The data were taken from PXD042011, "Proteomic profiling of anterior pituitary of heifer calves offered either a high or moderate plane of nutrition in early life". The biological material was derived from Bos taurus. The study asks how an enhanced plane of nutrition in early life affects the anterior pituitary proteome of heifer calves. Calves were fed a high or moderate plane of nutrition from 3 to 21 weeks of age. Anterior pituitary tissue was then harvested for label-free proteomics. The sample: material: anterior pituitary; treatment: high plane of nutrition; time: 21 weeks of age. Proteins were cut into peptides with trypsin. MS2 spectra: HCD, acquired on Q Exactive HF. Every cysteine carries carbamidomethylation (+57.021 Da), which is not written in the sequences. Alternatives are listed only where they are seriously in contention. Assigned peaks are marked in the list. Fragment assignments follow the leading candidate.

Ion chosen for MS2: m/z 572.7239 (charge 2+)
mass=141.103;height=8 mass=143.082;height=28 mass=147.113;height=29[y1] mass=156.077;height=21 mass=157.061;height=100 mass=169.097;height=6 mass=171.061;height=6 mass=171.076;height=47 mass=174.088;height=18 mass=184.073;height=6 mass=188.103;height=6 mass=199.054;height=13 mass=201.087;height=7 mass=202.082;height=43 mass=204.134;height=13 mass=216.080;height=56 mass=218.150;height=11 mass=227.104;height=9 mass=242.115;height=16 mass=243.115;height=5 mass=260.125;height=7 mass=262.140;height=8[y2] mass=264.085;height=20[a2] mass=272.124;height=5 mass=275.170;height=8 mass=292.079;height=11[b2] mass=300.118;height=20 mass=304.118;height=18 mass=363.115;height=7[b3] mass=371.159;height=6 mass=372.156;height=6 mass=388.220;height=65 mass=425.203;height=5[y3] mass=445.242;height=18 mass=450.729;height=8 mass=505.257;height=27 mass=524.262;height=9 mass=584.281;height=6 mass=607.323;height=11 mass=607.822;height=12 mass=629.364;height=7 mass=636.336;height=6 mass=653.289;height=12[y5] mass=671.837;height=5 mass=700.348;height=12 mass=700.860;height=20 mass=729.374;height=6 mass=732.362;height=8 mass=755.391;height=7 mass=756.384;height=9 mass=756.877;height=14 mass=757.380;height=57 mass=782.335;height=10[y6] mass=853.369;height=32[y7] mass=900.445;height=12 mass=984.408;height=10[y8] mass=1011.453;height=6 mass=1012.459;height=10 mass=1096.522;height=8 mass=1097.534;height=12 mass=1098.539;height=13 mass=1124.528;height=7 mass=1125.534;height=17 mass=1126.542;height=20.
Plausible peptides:
  CMAENNYDK (0.90)
Mods: only the fixed ones | Elemental formula: C45H69N13O18S2 | Bond coverage: 7 of 8 | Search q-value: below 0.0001 | Source protein: Coiled-coil-helix-coiled-coil-helix domain-containing protein 7 (CHCHD7, Q17Q91) | Protein positions: 26-34 | Species: Bos taurus | Neutral mass: 1143.433 Da | Order taken from the database: none